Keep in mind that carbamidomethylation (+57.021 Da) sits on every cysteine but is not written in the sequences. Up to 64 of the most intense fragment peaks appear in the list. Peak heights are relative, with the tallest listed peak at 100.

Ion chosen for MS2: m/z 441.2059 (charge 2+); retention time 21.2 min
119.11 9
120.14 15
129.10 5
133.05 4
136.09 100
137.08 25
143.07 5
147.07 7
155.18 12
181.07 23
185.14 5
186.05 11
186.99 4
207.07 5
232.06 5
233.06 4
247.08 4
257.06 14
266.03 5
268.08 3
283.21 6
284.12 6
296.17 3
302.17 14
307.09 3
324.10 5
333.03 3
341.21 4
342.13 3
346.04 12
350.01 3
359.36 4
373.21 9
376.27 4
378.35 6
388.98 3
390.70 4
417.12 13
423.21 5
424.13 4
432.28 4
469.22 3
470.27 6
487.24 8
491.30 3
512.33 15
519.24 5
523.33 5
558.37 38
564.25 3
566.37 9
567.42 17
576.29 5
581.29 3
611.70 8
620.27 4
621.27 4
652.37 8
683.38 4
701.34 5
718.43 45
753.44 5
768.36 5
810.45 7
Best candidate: YCANAFK(+8)
Confidence in the match: 0.99
Modifications: a heavy SILAC label on K7; Formula: C33[13C]6H56N8[15N]2O11S; Precursor mass error: -2.3 ppm; Explained intensity: 27%; Cleavages seen: 6 of 6
Fragment ions:
y6 718.43
y5 558.37
F immonium 120.14
y2 302.17
y1 155.18
y3 373.21
y4 487.24
y4-NH3 470.27
b2 324.10
y6-NH3 701.34
a2 296.17

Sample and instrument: The sample derives from Homo sapiens. Experimental condition: strain: HEK293 Flp-In T-REx; material: whole cell lysate; medium: SILAC DMEM high glucose with 10% dialyzed FBS; time: 72 h after siRNA transfection; silac mix: TRABD siRNA versus non-targeting siRNA. Proteins were subjected to digestion with trypsin. Mass spectrometer: Orbitrap Ascend. Fragmentation method: HCD. Expect fragment mass errors of up to 0.5 m/z.